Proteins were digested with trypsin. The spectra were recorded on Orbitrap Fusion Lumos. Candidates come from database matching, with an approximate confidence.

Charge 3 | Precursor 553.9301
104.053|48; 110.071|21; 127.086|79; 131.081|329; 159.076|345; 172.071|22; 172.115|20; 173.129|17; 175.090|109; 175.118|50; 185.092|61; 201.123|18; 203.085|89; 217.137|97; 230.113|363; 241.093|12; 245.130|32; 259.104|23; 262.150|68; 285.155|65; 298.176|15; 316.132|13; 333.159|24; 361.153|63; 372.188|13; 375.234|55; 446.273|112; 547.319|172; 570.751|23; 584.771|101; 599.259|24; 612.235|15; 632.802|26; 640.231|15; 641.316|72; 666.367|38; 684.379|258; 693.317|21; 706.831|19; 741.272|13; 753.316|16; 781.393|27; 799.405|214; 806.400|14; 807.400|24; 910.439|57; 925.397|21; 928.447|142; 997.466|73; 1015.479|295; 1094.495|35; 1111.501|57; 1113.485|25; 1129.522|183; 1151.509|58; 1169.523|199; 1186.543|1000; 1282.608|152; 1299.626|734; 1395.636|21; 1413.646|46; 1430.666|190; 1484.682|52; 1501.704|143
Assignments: 175.118 is y1 | 262.150 is y2 | 375.234 is y3 | 446.273 is y4 | 547.319 is y5 | 684.379 is y6 | 799.405 is y7 | 928.447 is y8 | 1015.479 is y9 | 1129.522 is y10 | 1186.543 is y11 | 1299.626 is y12 | 1430.666 is y13 | 1501.704 is y14 | 159.076 is b2 | 230.113 is b3 | 361.153 is b4 | 666.367 is y6-H2O | 781.393 is y7-H2O | 910.439 is y8-H2O | 997.466 is y9-H2O | 1111.501 is y10-H2O | 1169.523 is y11-NH3 | 584.771 is y11-H2O^2 | 1282.608 is y12-NH3 | 641.316 is y12-H2O^2 | 1413.646 is y13-NH3 | 706.831 is y13-H2O^2 | 1484.682 is y14-NH3 | 131.081 is a2 | 333.159 is a4 | 172.071 is internal GN | 173.129 is internal LS-CO | 175.090 is internal AM-CO | 201.123 is internal LS | 203.085 is internal AM | 217.137 is internal ML-CO | 241.093 is internal GNS-H2O | 245.130 is internal ML | 259.104 is internal GNS | 285.155 is internal LGN | 372.188 is internal LGNS | 104.053 is immonium M | 110.071 is immonium H
First choice: SAAMLGNSEDHTALSR (prob. 99%)
Calculated mass: 1658.7682 Da; Precursor error: +0.1 ppm; Share of listed intensity explained: 92%; Backbone bonds with an ion: 14 of 15; Observed mass: 1658.768 Da